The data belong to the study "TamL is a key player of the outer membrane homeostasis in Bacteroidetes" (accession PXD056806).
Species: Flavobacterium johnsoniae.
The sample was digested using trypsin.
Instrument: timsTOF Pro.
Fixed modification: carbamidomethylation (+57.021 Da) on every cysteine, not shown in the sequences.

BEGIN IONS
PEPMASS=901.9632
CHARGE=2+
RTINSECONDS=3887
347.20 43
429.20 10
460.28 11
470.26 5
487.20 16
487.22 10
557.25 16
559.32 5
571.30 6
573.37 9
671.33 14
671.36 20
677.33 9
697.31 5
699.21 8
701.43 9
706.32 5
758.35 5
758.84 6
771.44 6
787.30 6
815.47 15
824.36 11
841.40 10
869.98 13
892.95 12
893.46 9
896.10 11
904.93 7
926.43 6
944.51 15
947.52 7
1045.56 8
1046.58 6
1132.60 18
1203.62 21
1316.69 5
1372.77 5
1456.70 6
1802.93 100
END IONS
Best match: LQ(+0.98)DELASTENQILTAR 0.95
Elemental formula: C75H127N21O30 | Monoisotopic mass: 1801.9058 Da | Precursor mass error: +3.4 ppm | Explained intensity: 46% | Bonds covered: 10 of 15 | Measured neutral mass: 1801.912 Da
What each peak is:
- 347.20: y3
- 460.28: y4
- 573.37: y5
- 701.43: y6
- 815.47: y7
- 944.51: y8
- 1045.56: y9
- 1132.60: y10
- 1203.62: y11
- 1316.69: y12
- 487.20: b4
- 671.33: b6
- 758.35: b7
- 1456.70: b13
- 841.40: b8-H2O
- 892.95: p-H2O++
- 893.46: p-NH3++
- 429.20: internal DELA